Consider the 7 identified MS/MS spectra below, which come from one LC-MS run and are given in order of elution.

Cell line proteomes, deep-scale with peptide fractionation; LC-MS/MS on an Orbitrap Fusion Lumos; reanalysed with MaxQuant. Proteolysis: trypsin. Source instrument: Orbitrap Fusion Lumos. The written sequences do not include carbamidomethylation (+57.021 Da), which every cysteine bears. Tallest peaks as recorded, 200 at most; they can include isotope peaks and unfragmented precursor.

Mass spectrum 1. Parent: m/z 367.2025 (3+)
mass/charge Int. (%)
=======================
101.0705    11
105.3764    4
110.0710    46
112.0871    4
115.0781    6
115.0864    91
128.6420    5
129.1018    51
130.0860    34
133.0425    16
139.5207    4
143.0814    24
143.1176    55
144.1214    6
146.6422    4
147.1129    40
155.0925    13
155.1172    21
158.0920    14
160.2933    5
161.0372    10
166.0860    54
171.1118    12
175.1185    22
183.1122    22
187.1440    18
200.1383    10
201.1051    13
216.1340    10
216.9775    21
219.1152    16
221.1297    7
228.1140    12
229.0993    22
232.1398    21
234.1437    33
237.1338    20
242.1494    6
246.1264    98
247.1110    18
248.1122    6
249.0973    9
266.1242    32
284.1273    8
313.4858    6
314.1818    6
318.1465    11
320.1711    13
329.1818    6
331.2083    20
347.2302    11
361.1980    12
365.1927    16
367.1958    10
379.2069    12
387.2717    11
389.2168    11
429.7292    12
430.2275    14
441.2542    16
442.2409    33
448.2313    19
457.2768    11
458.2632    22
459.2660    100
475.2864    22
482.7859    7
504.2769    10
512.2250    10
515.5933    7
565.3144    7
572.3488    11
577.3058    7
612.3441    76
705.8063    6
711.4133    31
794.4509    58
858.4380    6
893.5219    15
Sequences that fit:
#1 AAVM[Oxidation]VHQLSK	0.99
Formula: C47H82N14O14S; Error: +0.1 ppm; Precursor neutral mass: 1098.586 Da
Fragment assignments:
ion	m/z
y1 +K	147.1129
y2 +S	234.1437
y3 +L	347.2302
y4 +Q	475.2864
y5 +H	612.3441
y6 +V	711.4133
y7 +M[Oxidation]	858.4380
y7^2	429.7292
b2 +AA	143.0814
b3 +V	242.1494
y1-H2O	129.1018
y1-NH3	130.0860
y2-H2O	216.1340
y4-H2O	457.2768
y4-NH3	458.2632
y7-CH4SO	794.4509
y8-CH4SO	893.5219
a2	115.0864
p-H2O^3	361.1980
int(AVM[Oxidation])	318.1465
int(QLS)	329.1818
int(VHQ)	365.1927
int(HQL)	379.2069
int(M[Oxidation]VHQ)	512.2250
Imm-Q	101.0705
Imm-H	110.0710

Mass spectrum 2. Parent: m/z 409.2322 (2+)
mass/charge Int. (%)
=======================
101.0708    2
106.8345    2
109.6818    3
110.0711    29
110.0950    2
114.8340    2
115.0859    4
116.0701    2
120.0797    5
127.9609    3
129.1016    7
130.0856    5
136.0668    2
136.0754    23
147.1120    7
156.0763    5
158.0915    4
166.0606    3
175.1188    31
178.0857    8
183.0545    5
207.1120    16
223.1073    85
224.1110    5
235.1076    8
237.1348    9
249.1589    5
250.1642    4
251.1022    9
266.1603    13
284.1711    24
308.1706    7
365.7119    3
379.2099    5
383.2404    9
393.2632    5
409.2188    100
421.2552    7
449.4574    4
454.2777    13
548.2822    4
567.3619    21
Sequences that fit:
#1 SYLAVHK	0.99
Formula: C38H60N10O10; Error: +0.6 ppm; Precursor neutral mass: 816.450 Da
Fragment assignments:
ion	m/z
y1 +K	147.1120
y2 +H	284.1711
y3 +V	383.2404
y4 +A	454.2777
y5 +L	567.3619
y6^2 +Y	365.7119
b2 +SY	251.1022
y1-H2O	129.1016
y1-NH3	130.0856
y2-H2O	266.1603
a2	223.1073
int(VH)	237.1348
int(AVH)	308.1706
int(LAVH)	421.2552
Imm-H	110.0711
Imm-Y	136.0754
a2 iso1	224.1110

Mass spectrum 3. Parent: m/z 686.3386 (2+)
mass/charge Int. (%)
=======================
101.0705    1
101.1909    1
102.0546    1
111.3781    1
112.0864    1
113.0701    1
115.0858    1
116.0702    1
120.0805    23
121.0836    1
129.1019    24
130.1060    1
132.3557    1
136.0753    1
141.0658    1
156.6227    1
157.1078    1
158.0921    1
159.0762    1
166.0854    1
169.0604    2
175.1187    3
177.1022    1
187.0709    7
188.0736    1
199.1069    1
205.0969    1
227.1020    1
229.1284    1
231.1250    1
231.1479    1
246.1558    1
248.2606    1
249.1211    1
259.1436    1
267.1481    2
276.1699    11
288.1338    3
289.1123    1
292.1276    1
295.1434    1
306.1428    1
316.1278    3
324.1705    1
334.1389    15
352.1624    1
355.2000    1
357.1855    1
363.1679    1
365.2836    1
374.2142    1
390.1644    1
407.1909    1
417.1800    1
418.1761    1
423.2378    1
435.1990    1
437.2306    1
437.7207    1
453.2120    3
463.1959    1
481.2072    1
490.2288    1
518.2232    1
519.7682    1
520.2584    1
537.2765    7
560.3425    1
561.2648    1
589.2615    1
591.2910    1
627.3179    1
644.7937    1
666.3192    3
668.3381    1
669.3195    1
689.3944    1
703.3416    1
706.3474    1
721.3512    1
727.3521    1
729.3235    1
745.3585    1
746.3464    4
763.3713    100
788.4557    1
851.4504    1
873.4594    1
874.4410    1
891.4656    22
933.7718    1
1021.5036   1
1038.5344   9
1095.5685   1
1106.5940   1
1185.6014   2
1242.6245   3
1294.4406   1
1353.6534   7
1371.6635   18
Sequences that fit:
#1 EGFFKPEYQAR	0.99
Formula: C64H90N16O18; Error: +0.5 ppm; Precursor neutral mass: 1370.663 Da
Fragment assignments:
ion	m/z
y1 +R	175.1187
y2 +A	246.1558
y3 +Q	374.2142
y4 +Y	537.2765
y5 +E	666.3192
y6 +P	763.3713
y7 +K	891.4656
y8 +F	1038.5344
y8^2	519.7682
y9 +F	1185.6014
y10 +G	1242.6245
b2 +EG	187.0709
b3 +F	334.1389
b4 +F	481.2072
b6 +KP	706.3474
y1-H2O	157.1078
y1-NH3	158.0921
y2-NH3	229.1284
y3-NH3	357.1855
y6-H2O	745.3585
y6-NH3	746.3464
y7-H2O	873.4594
y7-NH3	874.4410
y7-H2O^2	437.2306
y7-NH3^2	437.7207
y8-NH3	1021.5036
b2-H2O	169.0604
b3-H2O	316.1278
b4-H2O	463.1959
b5-H2O	591.2910
a1	102.0546
a2	159.0762
a3	306.1428
a4	453.2120
p	1371.6635
int(GF-CO)	177.1022
int(PE-CO)	199.1069
int(GF)	205.0969
int(PE)	227.1020
int(FF-CO)	267.1481
int(FK)	276.1699
int(YQ)	292.1276
int(FF)	295.1434
int(GFF)	352.1624
int(YQA)	363.1679
int(PEY)	390.1644
int(FFK)	423.2378
int(PEYQ)	518.2232
int(PEYQA)	589.2615
Imm-Q	101.0705
Imm-R-NH3	112.0864
Imm-F	120.0805
Imm-Y	136.0753
Imm-F iso1	121.0836
b2 iso1	188.0736

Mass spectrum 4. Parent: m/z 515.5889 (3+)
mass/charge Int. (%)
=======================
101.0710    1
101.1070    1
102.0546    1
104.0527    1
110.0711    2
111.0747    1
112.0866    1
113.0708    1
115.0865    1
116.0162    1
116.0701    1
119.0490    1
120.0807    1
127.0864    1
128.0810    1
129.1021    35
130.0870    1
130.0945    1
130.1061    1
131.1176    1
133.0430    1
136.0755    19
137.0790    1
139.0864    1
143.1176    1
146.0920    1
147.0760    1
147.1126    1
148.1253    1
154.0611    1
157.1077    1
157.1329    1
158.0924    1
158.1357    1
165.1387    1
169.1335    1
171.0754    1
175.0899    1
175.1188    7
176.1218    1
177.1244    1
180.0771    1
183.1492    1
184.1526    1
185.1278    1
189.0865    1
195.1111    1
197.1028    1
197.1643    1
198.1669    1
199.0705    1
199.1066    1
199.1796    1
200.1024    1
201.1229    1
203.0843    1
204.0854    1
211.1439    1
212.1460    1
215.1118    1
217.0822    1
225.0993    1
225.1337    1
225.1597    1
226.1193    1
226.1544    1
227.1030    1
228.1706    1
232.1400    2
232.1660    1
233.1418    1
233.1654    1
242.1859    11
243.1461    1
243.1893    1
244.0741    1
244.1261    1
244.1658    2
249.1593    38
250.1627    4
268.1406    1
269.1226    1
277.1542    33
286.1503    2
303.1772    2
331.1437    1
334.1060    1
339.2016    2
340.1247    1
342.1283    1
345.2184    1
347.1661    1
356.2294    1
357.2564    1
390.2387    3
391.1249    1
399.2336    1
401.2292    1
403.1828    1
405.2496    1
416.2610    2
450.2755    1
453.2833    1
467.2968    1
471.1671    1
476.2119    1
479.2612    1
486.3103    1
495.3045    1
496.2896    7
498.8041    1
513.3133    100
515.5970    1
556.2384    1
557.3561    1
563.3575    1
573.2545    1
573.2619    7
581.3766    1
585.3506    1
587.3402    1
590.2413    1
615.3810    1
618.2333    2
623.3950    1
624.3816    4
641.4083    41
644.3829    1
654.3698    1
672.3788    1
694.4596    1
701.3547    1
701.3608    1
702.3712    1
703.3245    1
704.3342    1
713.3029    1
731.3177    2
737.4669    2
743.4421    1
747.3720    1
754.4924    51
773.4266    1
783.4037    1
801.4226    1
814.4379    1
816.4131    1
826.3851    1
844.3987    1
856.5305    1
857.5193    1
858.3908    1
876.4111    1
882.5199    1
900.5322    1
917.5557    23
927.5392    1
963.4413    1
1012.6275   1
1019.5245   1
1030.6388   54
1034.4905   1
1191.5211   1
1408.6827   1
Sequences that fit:
#1 HSDMFLLKPEDGR	0.90
Formula: C67H105N19O21S; Error: -0.3 ppm; Precursor neutral mass: 1543.745 Da
Fragment assignments:
ion	m/z
y1 +R	175.1188
y2 +G	232.1400
y3 +D	347.1661
y4 +E	476.2119
y5 +P	573.2619
y6 +K	701.3547
y7 +L	814.4379
b2 +HS	225.0993
b3 +D	340.1247
b4 +M	471.1671
b5 +F	618.2333
b6 +L	731.3177
b7 +L	844.3987
y1-H2O	157.1077
y1-NH3	158.0924
y2-NH3	215.1118
y5-NH3	556.2384
b6-H2O	713.3029
b7-H2O	826.3851
a2	197.1028
a5	590.2413
a6	703.3245
Imm-K	101.1070
Imm-E	102.0546
Imm-M	104.0527
Imm-H	110.0711
Imm-R-NH3	112.0866
Imm-F	120.0807
Imm-H iso1	111.0747
y1 iso1	176.1218
y1 iso2	177.1244
y2 iso1	233.1418

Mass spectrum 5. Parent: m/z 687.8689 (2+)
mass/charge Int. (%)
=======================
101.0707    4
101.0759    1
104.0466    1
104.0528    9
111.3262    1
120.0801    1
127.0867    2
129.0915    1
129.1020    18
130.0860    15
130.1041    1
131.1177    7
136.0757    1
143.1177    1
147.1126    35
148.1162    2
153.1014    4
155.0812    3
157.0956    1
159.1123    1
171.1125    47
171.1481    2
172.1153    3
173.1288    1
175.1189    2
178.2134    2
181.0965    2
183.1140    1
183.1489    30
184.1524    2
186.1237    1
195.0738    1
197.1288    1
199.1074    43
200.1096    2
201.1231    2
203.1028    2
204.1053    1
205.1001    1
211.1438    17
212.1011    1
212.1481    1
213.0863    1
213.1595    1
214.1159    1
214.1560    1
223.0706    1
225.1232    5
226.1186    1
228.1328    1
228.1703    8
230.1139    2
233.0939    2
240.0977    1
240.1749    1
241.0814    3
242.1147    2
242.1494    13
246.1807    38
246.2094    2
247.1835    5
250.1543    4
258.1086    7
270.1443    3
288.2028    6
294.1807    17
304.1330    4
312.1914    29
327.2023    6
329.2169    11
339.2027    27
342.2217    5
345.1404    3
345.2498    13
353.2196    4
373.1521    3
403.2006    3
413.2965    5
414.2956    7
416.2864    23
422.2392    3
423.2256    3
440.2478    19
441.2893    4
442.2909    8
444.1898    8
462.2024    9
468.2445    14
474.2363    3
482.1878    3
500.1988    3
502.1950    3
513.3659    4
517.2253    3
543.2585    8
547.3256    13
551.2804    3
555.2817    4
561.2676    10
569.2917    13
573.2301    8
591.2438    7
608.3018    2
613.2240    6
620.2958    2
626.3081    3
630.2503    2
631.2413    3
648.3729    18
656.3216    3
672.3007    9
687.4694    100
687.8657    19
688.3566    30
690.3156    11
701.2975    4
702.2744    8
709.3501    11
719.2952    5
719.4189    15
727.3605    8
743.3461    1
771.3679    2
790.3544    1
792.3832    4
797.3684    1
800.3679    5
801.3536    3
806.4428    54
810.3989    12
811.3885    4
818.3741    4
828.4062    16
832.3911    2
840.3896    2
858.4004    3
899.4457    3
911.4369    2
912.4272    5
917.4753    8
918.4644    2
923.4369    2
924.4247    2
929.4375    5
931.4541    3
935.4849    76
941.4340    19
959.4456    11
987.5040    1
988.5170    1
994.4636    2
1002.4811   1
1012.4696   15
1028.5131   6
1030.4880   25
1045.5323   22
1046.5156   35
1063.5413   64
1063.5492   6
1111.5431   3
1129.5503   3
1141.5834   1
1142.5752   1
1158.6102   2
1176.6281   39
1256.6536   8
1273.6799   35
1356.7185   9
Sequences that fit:
#1 TPLQESATMAVVK	0.99
Formula: C59H103N15O20S; Error: +0.6 ppm; Precursor neutral mass: 1373.723 Da
Fragment assignments:
ion	m/z
y1 +K	147.1126
y2 +V	246.1807
y3 +V	345.2498
y4 +A	416.2864
y5 +M	547.3256
y6 +T	648.3729
y8 +SA	806.4428
y9 +E	935.4849
y9^2	468.2445
y10 +Q	1063.5413
y11 +L	1176.6281
y12 +P	1273.6799
b2 +TP	199.1074
b3 +L	312.1914
b4 +Q	440.2478
b5 +E	569.2917
b6 +S	656.3216
b7 +A	727.3605
b8 +T	828.4062
b9 +M	959.4456
b10 +A	1030.4880
b11 +V	1129.5503
y1-H2O	129.1020
y1-NH3	130.0860
y2-H2O	228.1703
y9-H2O	917.4753
y9-NH3	918.4644
y10-H2O	1045.5323
y10-NH3	1046.5156
y11-H2O	1158.6102
y12-NH3	1256.6536
b2-H2O	181.0965
b3-H2O	294.1807
b4-H2O	422.2392
b4-NH3	423.2256
b5-H2O	551.2804
b7-H2O	709.3501
b8-H2O	810.3989
b8-NH3	811.3885
b9-H2O	941.4340
b10-H2O	1012.4696
b11-H2O	1111.5431
a2	171.1125
a9	931.4541
p^2	687.8657
int(PL-CO)	183.1489
int(TM-CO)	205.1001
int(PL)	211.1438
int(LQ-CO)	214.1560
int(QE-CO)	230.1139
int(TM)	233.0939
int(QE-H2O)	240.0977
int(LQ)	242.1494
int(QE)	258.1086
int(ATM)	304.1330
int(PLQ)	339.2027
int(QES)	345.1404
int(TMAV)	403.2006
Imm-Q	101.0707
Imm-M	104.0528
y1-H2O iso1	130.1041
y1 iso1	148.1162
a2 iso1	172.1153
int(PL-CO) iso1	184.1524
b2 iso1	200.1096
int(PL) iso1	212.1481
y2 iso1	247.1835

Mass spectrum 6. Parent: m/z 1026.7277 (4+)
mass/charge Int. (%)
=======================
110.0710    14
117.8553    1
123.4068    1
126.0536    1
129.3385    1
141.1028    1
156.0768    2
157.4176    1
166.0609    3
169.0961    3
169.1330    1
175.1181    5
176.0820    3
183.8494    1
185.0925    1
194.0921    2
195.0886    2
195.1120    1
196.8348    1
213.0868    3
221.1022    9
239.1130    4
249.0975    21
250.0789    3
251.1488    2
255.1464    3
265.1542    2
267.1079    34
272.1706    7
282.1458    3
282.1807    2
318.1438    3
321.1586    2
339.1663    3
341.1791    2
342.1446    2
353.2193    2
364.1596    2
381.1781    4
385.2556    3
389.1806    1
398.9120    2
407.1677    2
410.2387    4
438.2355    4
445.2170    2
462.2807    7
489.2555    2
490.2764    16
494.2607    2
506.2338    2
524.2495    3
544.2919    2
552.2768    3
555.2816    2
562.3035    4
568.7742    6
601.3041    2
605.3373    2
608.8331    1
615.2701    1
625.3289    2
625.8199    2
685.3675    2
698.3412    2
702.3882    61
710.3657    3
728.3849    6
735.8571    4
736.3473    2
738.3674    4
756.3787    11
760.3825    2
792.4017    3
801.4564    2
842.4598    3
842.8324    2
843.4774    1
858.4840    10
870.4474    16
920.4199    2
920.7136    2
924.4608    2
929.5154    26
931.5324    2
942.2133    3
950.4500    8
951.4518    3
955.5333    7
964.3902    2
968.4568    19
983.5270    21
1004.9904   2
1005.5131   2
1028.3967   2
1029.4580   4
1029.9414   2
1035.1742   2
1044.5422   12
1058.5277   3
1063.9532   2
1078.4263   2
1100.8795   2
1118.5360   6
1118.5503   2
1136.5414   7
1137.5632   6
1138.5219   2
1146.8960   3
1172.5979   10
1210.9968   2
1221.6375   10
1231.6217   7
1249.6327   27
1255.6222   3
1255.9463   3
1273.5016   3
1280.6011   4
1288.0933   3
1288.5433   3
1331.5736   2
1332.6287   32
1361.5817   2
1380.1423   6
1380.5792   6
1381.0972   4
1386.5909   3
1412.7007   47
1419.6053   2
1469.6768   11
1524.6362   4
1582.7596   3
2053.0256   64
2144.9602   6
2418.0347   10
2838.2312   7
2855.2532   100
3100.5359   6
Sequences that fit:
#1 EHPVVGHPDPALPPSGVNCSGCGAELHCQDAGVPGYLPR	0.99
Formula: C175H267N53O56S3; Error: -0.5 ppm; Precursor neutral mass: 4102.882 Da
Fragment assignments:
ion	m/z
y1 +R	175.1181
y2 +P	272.1706
y3 +L	385.2556
y5 +GY	605.3373
y6 +P	702.3882
y7 +V	801.4564
y8 +G	858.4840
y9 +A	929.5154
y10 +D	1044.5422
y11 +Q	1172.5979
y12 +C	1332.6287
y13 +H	1469.6768
y14 +L	1582.7596
y22	2418.0347
y27	2855.2532
b2 +EH	267.1079
b3 +P	364.1596
b7	756.3787
b9 +PD	968.4568
b11 +PA	1136.5414
b11^2	568.7742
b12 +L	1249.6327
y2-NH3	255.1464
y6-NH3	685.3675
y27-NH3	2838.2312
y27-NH3^2	1419.6053
b2-H2O	249.0975
b4-H2O	445.2170
b5-H2O	544.2919
b6-H2O	601.3041
b7-H2O	738.3674
b9-H2O	950.4500
b10-H2O^2	524.2495
b11-H2O	1118.5360
b12-H2O	1231.6217
a2	239.1130
a7	728.3849
a12	1221.6375
int(PA-CO)	141.1028
int(PA)	169.0961
int(PS)	185.0925
int(GH)	195.0886
int(PP)	195.1120
int(PD)	213.0868
int(LH)	251.1488
int(PPS)	282.1458
int(PAL)	282.1807
int(PGY)	318.1438
int(PPSG)	339.1663
int(PSGV)	341.1791
int(PVVG)	353.2193
int(PDPA)	381.1781
int(GHPD)	407.1677
int(PPSGV)	438.2355
int(PVVGH)	490.2764
int(PDPAL)	494.2607
int(PPSGVN)	552.2768
Imm-H	110.0710
b9-H2O iso1	951.4518

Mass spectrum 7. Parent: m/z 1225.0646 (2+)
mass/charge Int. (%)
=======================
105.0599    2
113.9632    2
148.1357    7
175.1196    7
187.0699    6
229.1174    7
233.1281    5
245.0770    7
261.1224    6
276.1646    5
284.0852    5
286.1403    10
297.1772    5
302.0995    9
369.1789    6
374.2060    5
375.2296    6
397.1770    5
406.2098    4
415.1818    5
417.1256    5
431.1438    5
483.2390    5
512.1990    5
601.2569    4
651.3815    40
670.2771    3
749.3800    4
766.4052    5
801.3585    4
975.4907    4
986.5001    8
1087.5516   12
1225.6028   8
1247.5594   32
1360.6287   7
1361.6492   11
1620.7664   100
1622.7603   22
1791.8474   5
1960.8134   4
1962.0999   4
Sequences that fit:
#1 LDADEDGLPYLCTGYDLYVTR	0.99
Formula: C108H161N25O38S; Error: -0.4 ppm; Precursor neutral mass: 2448.115 Da
Fragment assignments:
ion	m/z
y1 +R	175.1196
y2 +T	276.1646
y3 +V	375.2296
y5 +LY	651.3815
y6 +D	766.4052
y8 +GY	986.5001
y9 +T	1087.5516
y10 +C	1247.5594
y11 +L	1360.6287
y13 +PY	1620.7664
b2 +LD	229.1174
b4 +AD	415.1818
y6-NH3	749.3800
b4-H2O	397.1770
int(DA)	187.0699
int(PY-CO)	233.1281
int(DE)	245.0770
int(PY)	261.1224
int(DGL)	286.1403
int(DAD)	302.0995
int(LPY)	374.2060
int(DEDG)	417.1256